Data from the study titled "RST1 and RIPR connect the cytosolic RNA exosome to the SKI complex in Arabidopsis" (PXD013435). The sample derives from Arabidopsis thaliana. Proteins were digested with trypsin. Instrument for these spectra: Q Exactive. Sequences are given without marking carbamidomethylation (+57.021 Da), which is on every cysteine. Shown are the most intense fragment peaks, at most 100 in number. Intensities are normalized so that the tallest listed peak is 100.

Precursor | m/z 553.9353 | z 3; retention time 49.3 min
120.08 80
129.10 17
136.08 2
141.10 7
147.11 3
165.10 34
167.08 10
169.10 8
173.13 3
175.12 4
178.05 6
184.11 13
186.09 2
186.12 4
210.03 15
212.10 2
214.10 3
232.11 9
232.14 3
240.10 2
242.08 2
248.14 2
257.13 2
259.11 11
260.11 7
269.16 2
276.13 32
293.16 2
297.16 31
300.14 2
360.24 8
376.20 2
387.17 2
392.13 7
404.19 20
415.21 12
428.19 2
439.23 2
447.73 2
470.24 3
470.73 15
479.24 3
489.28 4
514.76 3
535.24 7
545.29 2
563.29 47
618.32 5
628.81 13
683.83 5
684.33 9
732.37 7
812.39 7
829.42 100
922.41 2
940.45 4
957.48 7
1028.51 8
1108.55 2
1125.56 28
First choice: FQQMPAQPNEEKGR 99%
Modified residues: none; Elemental formula: C70H110N22O23S; Theoretical neutral mass: 1658.7835 Da; Error: +0.4 ppm; Bonds covered: 12 of 13; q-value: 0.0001; Order not shown by the fragments: F1-Q2
What each peak is: 120.08 [Imm-F], 141.10 [int(PA-CO)], 169.10 [int(PA)], 175.12 [y1+], 184.11 [int(PN-CO)], 186.12 [int(KG)], 212.10 [int(PN)], 232.11 [int(QM-CO)], 232.14 [y2+], 248.14 [a2+], 257.13 [int(QQ)], 259.11 [b2-NH3+], 260.11 [int(QM)], 276.13 [b2+], 297.16 [int(PAQ)], 300.14 [int(MPA)], 360.24 [y3+], 376.20 [a3+], 387.17 [b3-NH3+], 404.19 [b3+], 415.21 [y7++], 428.19 [int(QMPA)], 470.24 [y8-H2O++], 470.73 [y8-NH3++], 479.24 [y8++], 489.28 [y4+], 514.76 [y9++], 535.24 [b4+], 563.29 [y10++], 618.32 [y5+], 628.81 [y11++], 683.83 [y12-H2O++], 684.33 [y12-NH3++], 732.37 [y6+], 812.39 [y7-NH3+], 829.42 [y7+], 940.45 [y8-NH3+], 1028.51 [y9+], 1108.55 [y10-NH3+], 1125.56 [y10+]